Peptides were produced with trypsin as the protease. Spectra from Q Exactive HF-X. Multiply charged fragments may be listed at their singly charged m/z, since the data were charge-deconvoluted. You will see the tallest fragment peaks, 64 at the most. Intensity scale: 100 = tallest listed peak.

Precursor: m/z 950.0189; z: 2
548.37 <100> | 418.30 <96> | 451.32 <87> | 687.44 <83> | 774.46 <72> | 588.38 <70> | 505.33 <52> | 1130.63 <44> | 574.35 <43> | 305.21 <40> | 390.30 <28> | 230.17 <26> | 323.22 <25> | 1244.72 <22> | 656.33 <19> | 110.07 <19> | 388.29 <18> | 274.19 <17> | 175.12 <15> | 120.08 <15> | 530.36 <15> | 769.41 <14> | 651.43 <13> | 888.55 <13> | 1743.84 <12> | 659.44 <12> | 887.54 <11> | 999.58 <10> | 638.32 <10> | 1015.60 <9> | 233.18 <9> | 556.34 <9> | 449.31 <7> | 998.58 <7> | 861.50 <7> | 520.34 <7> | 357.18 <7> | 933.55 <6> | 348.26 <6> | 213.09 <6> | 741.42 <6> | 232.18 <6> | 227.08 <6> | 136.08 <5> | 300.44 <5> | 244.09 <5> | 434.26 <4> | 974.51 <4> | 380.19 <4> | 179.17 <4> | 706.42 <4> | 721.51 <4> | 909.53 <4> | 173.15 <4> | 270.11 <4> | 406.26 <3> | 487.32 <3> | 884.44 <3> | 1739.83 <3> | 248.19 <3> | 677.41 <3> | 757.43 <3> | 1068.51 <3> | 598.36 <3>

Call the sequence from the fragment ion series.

Precursor record: m/z 950.0189 | charge 2+ | neutral mass 1898.023 Da.

y fragments, read from the C-terminus, starting with one water and one proton (19.018):
y1 451.32: +432.30 = K(+304.21)
y2 588.38: +137.06 = H
y3 774.46: +186.08 = W
y4 887.54: +113.08 = L/I
y5 1015.60: +128.06 = Q
y6 1130.63: +115.03 = D
The last y ion falls 768.40 short of MH+, which corresponds to a gap, left open

b ladder, read from the N-terminal end, beginning with a proton (1.007):
b1 418.30: +417.29 = L/I with the terminal +304.21
b2 505.33: +87.03 = S
b3 656.33: +151.00 = C(+47.98)
b4 769.41: +113.08 = L/I
b5 884.44: +115.03 = D

Sequence matched: (+304.21)-ISC(+47.98)IDQIWHK(+304.21) (theoretical mass 1898.022 Da). Telling L from I takes more than these masses.

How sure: fairly high, 90%
Annotation: 110.07 (immonium H); 244.09 (internal-DQ); 305.21 (intact tag); 357.18 (internal-IDQ); 390.30 (a1); 418.30 (b1); 451.32 (y1); 487.32 (b2-H2O); 505.33 (b2); 588.38 (y2); 638.32 (b3-H2O); 656.33 (b3); 741.42 (a4); 757.43 (y3-NH3); 769.41 (b4); 774.46 (y3); 884.44 (b5); 887.54 (y4); 998.58 (y5-NH3); 1015.60 (y5); 1130.63 (y6)